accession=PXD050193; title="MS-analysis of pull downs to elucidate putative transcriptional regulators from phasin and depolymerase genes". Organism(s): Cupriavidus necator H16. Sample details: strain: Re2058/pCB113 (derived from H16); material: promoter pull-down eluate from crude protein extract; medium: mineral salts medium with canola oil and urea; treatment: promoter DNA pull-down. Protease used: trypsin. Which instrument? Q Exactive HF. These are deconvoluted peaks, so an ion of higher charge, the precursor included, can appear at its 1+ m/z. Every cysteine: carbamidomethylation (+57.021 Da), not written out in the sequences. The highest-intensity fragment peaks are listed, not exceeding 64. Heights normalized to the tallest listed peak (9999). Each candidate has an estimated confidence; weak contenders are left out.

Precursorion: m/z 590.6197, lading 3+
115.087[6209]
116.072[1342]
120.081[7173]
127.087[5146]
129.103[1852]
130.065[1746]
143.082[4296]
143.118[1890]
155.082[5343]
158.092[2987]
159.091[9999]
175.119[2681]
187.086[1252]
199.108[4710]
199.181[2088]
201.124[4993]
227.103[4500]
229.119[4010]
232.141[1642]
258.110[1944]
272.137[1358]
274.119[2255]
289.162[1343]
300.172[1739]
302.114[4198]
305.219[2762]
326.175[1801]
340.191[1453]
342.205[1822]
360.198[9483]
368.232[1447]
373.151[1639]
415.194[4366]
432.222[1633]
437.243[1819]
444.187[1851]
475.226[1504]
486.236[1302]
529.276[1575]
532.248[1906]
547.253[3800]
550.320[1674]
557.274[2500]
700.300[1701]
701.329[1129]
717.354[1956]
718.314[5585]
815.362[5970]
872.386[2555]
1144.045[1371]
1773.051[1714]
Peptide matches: {"AADWLIDLGPEGGDAGGR": "99%"}
Modifications: none
Molecular formula: C76H116N22O27
Calculated monoisotopic mass: 1768.8380 Da
Precursor error: -0.4 ppm
Share of listed intensity explained: 71%
Cleavages seen: 13 of 17
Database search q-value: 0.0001
Protein's organism: Cupriavidus necator
Peaks accounted for: y1 at 175.119; y2 at 232.141; y3 at 289.162; y4 at 360.198; y5 at 475.226; y6 at 532.248; y8 at 718.314; y9 at 815.362; y10 at 872.386; b2 at 143.082; b3 at 258.110; b4 at 444.187; b5 at 557.274; y1-NH3 at 158.092; y3-NH3 at 272.137; y8-H2O at 700.300; a2 at 115.087; a5 at 529.276; int. GP-CO at 127.087; int. GP at 155.082; int. PE-CO at 199.108; int. ID-CO at 201.124; int. PE at 227.103; int. ID at 229.119; int. DW-CO at 274.119; int. WL at 300.172; int. DW at 302.114; int. LID at 342.205; int. ADW at 373.151; int. ADWL at 486.236; Imm-W at 159.091